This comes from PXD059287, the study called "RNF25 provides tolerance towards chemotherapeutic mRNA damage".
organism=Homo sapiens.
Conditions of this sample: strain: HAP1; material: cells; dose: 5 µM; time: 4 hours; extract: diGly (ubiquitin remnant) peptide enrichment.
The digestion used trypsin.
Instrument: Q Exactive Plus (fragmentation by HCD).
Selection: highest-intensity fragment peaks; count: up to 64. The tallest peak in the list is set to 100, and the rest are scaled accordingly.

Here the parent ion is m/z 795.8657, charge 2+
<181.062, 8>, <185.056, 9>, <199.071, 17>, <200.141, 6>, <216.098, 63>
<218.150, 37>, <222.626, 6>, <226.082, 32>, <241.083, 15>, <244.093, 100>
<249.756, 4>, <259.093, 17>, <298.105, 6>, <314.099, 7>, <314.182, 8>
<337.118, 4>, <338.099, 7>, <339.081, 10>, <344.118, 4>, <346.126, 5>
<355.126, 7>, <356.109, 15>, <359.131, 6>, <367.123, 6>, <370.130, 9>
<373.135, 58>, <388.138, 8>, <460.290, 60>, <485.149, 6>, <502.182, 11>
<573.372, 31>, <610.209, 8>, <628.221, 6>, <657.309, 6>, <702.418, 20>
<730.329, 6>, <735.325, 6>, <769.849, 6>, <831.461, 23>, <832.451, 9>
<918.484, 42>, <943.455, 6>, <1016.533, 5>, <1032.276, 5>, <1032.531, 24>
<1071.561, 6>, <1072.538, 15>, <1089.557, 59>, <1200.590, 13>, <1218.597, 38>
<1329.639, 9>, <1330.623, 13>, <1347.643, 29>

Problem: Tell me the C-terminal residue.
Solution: That is lysine (K).

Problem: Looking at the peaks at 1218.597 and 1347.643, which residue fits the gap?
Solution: The spacing comes out at 129.046. That corresponds to glutamate (E), residue mass 129.043.

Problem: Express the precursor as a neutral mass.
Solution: Neutral mass = 2 × (m/z − 1.00728) = 1589.717 Da.

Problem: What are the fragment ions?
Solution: {"218.150": "y2 +AK", "460.290": "y3 +K[GG]", "573.372": "y4 +I", "702.418": "y5 +E", "831.461": "y6 +E", "918.484": "y7 +S", "1032.531": "y8 +N", "1089.557": "y9 +G", "1218.597": "y10 +E", "1347.643": "y11 +E", "244.093": "b2 +NE", "373.135": "b3 +E", "502.182": "b4 +E", "200.141": "y2-H2O", "1071.561": "y9-H2O", "1072.538": "y9-NH3", "1200.590": "y10-H2O", "1329.639": "y11-H2O", "1330.623": "y11-NH3", "730.329": "y12-NH3(2+)", "226.082": "b2-H2O", "355.126": "b3-H2O", "356.109": "b3-NH3", "485.149": "b4-NH3", "216.098": "a2", "241.083": "internal EE-H2O", "259.093": "internal EE", "314.182": "internal K[GG]A", "346.126": "internal SEE", "388.138": "internal EEE"}

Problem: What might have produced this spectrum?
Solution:
1. NEEEGNSEEIK[GG]AK - 98%